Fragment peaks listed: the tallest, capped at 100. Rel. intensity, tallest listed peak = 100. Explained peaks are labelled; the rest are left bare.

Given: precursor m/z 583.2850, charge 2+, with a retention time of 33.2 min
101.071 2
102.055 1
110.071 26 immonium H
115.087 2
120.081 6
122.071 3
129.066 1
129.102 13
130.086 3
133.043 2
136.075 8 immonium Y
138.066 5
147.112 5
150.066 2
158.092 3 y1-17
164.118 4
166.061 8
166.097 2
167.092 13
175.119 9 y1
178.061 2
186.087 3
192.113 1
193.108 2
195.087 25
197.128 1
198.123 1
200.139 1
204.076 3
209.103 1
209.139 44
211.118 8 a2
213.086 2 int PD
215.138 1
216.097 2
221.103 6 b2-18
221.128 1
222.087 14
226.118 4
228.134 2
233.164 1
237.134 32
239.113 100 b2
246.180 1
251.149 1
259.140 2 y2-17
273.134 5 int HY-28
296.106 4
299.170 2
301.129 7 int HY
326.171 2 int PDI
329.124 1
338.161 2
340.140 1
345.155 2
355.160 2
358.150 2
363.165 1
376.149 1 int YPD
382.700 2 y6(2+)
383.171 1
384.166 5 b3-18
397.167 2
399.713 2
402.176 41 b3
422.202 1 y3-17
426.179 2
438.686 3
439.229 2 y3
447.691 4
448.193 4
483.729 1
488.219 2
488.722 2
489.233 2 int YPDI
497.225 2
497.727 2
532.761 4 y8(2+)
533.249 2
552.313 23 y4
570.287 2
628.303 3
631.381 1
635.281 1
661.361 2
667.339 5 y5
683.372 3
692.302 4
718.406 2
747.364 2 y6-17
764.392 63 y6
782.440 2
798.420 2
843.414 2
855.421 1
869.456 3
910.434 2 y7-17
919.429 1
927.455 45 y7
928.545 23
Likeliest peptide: THYPDIYTR
Estimated probability: 0.99
Mods: none
Theoretical neutral mass: 1164.5564 Da
Intensity explained: 54%

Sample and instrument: Species sampled: Homo sapiens. Conditions of this sample: method: strong cation exchange fractionation; extract: strong cation exchange peptide fraction; fraction: SCX fraction X. Digestion was done with trypsin. The peptide ions were fragmented by HCD.